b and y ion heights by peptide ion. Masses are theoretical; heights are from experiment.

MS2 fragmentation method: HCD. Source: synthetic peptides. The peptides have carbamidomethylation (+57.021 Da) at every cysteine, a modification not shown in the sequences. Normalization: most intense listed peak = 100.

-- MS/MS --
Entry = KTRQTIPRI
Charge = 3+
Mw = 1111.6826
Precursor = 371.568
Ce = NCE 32
m/z,intensidade,atribuição
132.102,2.0,y1
193.132,3.0,y3^2+
288.203,3.0,y2
308.182,3.0,b5^2+
385.256,79.0,y3
442.277,8.0,y7^2+
492.801,100.0,y8^2+
498.340,4.0,y4
599.388,7.0,y5
615.357,4.0,b5
727.446,9.0,y6
728.441,3.0,b6

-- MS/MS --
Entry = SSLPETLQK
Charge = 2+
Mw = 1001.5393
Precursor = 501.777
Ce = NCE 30
m/z,intensidade,atribuição
147.113,3.0,y1
175.071,9.0,b2
275.171,4.0,y2
288.155,1.0,b3
358.203,44.0,y6^2+
388.255,3.0,y3
414.745,8.0,y7^2+
458.261,2.0,y8^2+
489.303,9.0,y4
618.346,7.0,y5
715.398,100.0,y6
828.483,7.0,y7

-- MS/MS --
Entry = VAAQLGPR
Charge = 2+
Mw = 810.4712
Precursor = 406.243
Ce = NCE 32
m/z,intensidade,atribuição
171.113,44.0,b2
175.119,32.0,y1
242.150,6.0,b3
272.172,11.0,y2
329.193,36.0,y3
442.277,46.0,y4
570.336,31.0,y5
641.373,100.0,y6
712.410,73.0,y7

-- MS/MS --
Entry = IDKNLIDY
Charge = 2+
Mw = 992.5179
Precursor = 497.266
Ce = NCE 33
m/z,intensidade,atribuição
182.081,100.0,y1
229.118,9.0,b2
297.108,43.0,y2
357.213,4.0,b3
406.729,1.0,b7^2+
471.256,21.0,b4
584.340,37.0,b5
697.424,8.0,b6
765.414,5.0,y6
812.451,6.0,b7
880.441,5.0,y7

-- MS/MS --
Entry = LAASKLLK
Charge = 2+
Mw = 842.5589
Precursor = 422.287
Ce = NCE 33
m/z,intensidade,atribuição
147.113,32.0,y1
185.128,56.0,b2
256.166,5.0,b3
260.197,14.0,y2
294.708,5.0,y5^2+
330.226,13.0,y6^2+
343.198,3.0,b4
365.745,23.0,y7^2+
373.281,24.0,y3
471.293,37.0,b5
501.376,12.0,y4
584.377,33.0,b6
588.408,38.0,y5
659.445,100.0,y6
697.461,3.0,b7
730.482,91.0,y7

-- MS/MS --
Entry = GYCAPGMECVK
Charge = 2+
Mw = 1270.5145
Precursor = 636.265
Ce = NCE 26
m/z,intensidade,atribuição
147.113,2.0,y1
221.092,6.0,b2
381.123,29.0,b3
406.212,2.0,y3
410.688,11.0,y7^2+
452.160,8.0,b4
526.222,12.0,y9^2+
535.254,2.0,y4
723.316,5.0,y6
820.369,100.0,y7
891.406,27.0,y8
1051.437,10.0,y9

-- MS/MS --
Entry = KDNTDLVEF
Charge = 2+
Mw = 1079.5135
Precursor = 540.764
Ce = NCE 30
m/z,intensidade,atribuição
166.086,100.0,y1
244.129,2.2,b2
287.627,1.1,b5^2+
295.129,14.4,y2
344.169,2.2,b6^2+
358.172,2.2,b3
394.197,2.2,y3
459.220,3.3,b4
574.247,20.0,b5
687.331,58.9,b6
786.399,75.5,b7
915.442,43.3,b8

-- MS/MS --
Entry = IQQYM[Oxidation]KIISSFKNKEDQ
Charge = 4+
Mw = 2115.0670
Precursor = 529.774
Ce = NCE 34
m/z,intensidade,atribuição
147.076,100.0,y1
242.150,43.0,b2
262.103,28.0,y2
370.208,13.0,b3
381.193,14.0,y6^2+
391.146,3.0,y3
404.705,5.0,b6^2+
454.727,12.0,y7^2+
461.247,4.0,b7^2+
498.243,16.0,y8^2+
519.241,16.0,y4
528.608,3.0,y13^3+
541.759,32.0,y9^2+
582.963,12.0,y14^3+
598.301,53.0,y10^2+
625.649,6.0,y15^3+
633.284,47.0,y5
654.843,20.0,y11^2+
668.335,7.0,y16^3+
718.891,15.0,y12^2+
761.379,31.0,y6
792.409,13.0,y13^2+
808.402,6.0,b6
873.940,7.0,y14^2+
908.447,12.0,y7
921.486,7.0,b7
995.479,12.0,y8
1082.511,30.0,y9
1195.595,10.0,y10
1308.679,3.0,y11

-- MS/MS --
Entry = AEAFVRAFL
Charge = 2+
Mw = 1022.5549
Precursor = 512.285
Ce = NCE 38
m/z,intensidade,atribuição
132.102,7.0,y1
201.087,68.0,b2
272.124,12.0,b3
279.170,3.0,y2
506.309,17.0,y4
605.377,39.0,y5
674.362,6.0,b6
745.399,4.0,b7
752.445,46.0,y6
823.482,100.0,y7
892.468,2.0,b8
952.525,5.0,y8